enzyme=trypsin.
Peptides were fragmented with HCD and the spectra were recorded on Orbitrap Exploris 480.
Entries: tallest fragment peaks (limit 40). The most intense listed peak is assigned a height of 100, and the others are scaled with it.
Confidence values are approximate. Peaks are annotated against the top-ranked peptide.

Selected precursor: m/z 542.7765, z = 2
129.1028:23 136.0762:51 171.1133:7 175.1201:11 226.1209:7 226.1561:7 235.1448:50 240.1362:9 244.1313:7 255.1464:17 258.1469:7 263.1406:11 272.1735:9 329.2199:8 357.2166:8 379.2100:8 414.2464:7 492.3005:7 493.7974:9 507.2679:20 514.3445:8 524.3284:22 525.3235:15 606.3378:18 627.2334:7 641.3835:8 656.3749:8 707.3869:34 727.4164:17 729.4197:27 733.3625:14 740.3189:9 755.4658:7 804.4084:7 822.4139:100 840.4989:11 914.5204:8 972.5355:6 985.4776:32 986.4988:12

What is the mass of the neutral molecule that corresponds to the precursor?
It comes to 1083.538 Da, via (m/z − 1.00728) × 2.

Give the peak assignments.
175.1201 = y1 +R, 379.2100 = y3 +FG, 507.2679 = y4 +Q, 606.3378 = y5 +V, 707.3869 = y6 +T, 822.4139 = y7 +D, 985.4776 = y8 +Y, 263.1406 = b2 +VY, 804.4084 = y7-H2O, 235.1448 = a2, 136.0762 = Imm-Y

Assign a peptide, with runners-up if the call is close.
VYDTVQFGR
Estimated probability: 99%
Alternatives: none

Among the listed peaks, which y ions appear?
y1, y3, y4, y5, y6, y7 and y8.

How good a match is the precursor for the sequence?
Expected m/z 542.7747; deviation +3.3 ppm.